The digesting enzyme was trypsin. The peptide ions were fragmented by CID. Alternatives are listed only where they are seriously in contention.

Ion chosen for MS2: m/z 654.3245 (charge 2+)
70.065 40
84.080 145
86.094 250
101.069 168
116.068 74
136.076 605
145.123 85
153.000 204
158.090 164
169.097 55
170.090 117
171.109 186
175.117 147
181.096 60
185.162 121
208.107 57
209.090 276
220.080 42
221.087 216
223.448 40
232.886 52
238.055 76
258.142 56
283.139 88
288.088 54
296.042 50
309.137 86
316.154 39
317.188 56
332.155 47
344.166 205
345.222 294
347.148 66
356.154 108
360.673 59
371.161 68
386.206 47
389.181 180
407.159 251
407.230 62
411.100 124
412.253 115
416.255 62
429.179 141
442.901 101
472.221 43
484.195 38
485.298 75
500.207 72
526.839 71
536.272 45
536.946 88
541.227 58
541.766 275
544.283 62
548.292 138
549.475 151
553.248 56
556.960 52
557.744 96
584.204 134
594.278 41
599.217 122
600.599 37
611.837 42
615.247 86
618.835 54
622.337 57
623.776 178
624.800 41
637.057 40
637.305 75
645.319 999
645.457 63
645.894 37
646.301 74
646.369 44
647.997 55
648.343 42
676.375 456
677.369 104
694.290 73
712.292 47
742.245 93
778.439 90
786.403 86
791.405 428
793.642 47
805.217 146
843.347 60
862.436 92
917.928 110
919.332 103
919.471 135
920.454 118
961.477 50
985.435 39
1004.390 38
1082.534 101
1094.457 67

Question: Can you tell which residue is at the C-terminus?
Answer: That is arginine (R).

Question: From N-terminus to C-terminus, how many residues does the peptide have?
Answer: 12 residues long.

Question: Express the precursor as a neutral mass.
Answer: M = (m/z − 1.00728) × 2 = 1306.634 Da.

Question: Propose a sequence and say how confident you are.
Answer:
- QPYGADPYAGLR, 99%

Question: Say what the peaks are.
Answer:
70.065	immonium P
86.094	immonium L/I
101.069	a1
136.076	immonium Y
158.090	y1-NH3
175.117	y1
208.107	b2-H2O
209.090	b2-NH3
345.222	y3
389.181	b3
416.255	y4
429.179	b4-NH3
500.207	b5-NH3
541.766	y10++
615.247	b6-NH3
645.319	prec-H2O++
676.375	y6
712.292	b7-NH3
791.405	y7
862.436	y8
919.471	y9
1082.534	y10

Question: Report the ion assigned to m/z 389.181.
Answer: The signal at m/z 389.181 is annotated b3: the first 3 residues (QPY), charge 1+.

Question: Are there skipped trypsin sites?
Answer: Zero.

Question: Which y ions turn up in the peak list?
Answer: y1, y3, y4, y6, y7, y8, y9 and y10.